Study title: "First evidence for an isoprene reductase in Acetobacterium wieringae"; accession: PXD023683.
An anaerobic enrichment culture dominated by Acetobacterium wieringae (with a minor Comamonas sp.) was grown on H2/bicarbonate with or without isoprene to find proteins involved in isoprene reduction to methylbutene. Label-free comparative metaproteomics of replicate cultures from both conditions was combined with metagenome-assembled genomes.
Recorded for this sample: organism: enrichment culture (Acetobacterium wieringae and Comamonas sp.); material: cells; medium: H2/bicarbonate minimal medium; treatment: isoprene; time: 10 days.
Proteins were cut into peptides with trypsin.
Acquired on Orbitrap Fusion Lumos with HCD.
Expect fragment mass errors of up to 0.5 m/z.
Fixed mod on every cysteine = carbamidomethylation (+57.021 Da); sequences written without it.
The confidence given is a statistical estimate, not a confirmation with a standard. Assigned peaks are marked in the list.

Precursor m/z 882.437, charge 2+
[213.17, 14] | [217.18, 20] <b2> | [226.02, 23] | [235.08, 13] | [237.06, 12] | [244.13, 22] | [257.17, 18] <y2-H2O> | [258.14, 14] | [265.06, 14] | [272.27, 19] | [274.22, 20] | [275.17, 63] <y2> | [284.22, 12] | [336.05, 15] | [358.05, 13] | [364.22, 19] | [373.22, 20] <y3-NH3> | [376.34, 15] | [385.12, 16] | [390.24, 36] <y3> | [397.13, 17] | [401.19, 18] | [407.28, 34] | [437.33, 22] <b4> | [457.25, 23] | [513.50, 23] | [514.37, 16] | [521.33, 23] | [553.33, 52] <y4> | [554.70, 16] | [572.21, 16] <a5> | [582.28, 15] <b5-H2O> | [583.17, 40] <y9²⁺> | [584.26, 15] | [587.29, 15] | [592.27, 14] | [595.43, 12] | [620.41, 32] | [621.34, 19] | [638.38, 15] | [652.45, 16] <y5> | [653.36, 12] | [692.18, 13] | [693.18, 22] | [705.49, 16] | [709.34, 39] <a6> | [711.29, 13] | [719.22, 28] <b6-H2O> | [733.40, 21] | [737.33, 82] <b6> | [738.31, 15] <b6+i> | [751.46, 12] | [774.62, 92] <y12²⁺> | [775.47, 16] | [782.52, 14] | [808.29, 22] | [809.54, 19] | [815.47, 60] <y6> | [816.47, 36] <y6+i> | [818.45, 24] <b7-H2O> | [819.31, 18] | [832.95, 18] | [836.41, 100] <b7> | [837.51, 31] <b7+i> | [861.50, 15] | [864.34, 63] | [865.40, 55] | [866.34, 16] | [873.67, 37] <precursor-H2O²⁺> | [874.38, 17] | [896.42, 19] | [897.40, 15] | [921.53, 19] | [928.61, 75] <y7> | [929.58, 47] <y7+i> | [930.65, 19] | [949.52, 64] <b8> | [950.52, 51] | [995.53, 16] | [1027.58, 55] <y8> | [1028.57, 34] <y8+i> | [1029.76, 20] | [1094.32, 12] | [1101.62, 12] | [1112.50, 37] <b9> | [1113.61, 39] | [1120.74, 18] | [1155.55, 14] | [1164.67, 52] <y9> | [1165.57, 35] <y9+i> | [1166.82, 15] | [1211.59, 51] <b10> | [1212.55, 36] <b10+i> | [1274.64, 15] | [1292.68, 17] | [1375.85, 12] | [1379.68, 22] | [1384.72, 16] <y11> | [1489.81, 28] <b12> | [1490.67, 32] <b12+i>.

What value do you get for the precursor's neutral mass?
Applying (m/z − 1.00728) × 2 yields 1762.859 Da.

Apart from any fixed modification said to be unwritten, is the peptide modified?
No reportable modification.

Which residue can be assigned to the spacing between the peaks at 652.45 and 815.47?
The peaks are 163.02 apart, matching tyrosine (Y) with residue mass 163.06.

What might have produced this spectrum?
TDYGYHVIYVYDKK 0.99

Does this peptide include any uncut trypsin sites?
Count: 1. Location: after K13.